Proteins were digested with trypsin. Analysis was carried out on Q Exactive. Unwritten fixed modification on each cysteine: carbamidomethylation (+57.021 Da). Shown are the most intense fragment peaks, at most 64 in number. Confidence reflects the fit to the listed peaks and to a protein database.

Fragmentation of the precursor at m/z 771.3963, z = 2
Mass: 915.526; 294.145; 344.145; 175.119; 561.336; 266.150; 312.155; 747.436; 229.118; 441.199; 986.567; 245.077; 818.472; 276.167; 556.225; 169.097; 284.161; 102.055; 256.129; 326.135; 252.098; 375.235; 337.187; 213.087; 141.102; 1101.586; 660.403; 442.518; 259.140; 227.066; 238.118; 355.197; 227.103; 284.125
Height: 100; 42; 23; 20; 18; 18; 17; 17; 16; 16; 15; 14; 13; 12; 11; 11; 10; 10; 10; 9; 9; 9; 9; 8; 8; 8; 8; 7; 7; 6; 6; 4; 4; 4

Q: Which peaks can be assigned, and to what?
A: 915.526 y9; 294.145 b3-H2O; 344.145 internal-VED; 175.119 y1; 561.336 y5; 312.155 b3; 747.436 y7; 229.118 internal-VE; 441.199 b4; 986.567 y10; 245.077 internal-ED; 818.472 y8; 276.167 y2; 556.225 b5; 169.097 internal-AP; 284.161 a3; 102.055 imm(E); 256.129 internal-PAS; 326.135 internal-VED-H2O; 375.235 y3; 213.087 b2; 141.102 internal-AP-CO; 1101.586 y11; 660.403 y6; 259.140 y2-NH3; 227.066 internal-ED-H2O; 238.118 internal-PAS-H2O; 355.197 internal-PASV; 284.125 internal-DAP

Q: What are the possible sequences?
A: [Gln->pyro-Glu]-QTVEDAPASVSVVTR
Posterior probability: 99%
Other possibilities: none found

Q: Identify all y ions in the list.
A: y1, y2, y3, y5, y6, y7, y8, y9, y10 and y11.

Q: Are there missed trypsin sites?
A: No site was missed.

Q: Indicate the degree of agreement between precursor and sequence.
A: Against the calculated m/z of 771.3939, the error is +3.1 ppm.